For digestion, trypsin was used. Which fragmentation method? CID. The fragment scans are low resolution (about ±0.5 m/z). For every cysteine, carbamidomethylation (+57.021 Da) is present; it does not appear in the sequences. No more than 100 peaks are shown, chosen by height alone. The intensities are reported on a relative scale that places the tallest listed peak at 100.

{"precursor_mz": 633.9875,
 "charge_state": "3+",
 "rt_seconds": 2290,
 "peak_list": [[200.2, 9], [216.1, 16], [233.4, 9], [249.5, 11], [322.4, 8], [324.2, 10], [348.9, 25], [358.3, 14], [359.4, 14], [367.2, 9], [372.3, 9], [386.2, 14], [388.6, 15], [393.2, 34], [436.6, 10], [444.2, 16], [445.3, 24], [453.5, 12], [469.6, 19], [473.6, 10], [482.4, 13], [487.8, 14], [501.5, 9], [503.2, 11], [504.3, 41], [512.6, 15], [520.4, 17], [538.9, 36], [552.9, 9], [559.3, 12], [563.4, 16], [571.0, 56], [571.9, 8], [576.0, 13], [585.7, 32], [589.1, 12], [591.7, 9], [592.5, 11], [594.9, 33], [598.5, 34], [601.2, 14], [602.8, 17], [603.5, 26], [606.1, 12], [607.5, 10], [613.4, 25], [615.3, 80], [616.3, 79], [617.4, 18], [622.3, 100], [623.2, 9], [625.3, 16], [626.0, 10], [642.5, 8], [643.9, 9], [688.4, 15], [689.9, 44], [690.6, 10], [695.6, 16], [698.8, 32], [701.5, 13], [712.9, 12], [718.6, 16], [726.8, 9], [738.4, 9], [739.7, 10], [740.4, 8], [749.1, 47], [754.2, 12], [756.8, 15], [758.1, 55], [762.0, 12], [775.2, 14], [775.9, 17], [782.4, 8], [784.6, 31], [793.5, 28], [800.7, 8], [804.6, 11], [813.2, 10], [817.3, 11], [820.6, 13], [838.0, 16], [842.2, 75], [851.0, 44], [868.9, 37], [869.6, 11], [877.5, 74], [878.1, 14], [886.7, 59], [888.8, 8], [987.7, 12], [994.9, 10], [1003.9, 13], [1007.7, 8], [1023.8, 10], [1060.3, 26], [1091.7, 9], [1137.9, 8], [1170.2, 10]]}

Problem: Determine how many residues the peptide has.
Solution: Number of residues: 19.

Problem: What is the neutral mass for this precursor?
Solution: Multiplying (m/z − 1.00728) by 3 gives a neutral mass of 1898.941 Da.

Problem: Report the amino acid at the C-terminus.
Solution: The residue is lysine (K).

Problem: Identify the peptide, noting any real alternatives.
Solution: {"GAADAPLVEIGMGTLDQNK": "very strong"}

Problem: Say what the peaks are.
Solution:
  200.2 b3
  386.2 b5
  482.4 y9++
  504.3 y4
  538.9 y10++
  563.4 b12++
  591.7 b13++
  603.5 y11++
  642.5 b14++
  689.9 b15-H2O++
  698.8 b15++
  758.1 y14++
  775.2 y7
  793.5 y15++
  820.6 b17++
  851.0 y16++
  877.5 b18++
  886.7 y17++

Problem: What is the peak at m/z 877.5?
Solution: The peak at m/z 877.5 is the ion b18++, which here means the first 18 residues (GAADAPLVEIGMGTLDQN), charge 2+.

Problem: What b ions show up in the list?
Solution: b3, b5, b12, b13, b14, b15, b17 and b18.

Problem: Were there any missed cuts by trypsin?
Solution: The peptide contains none.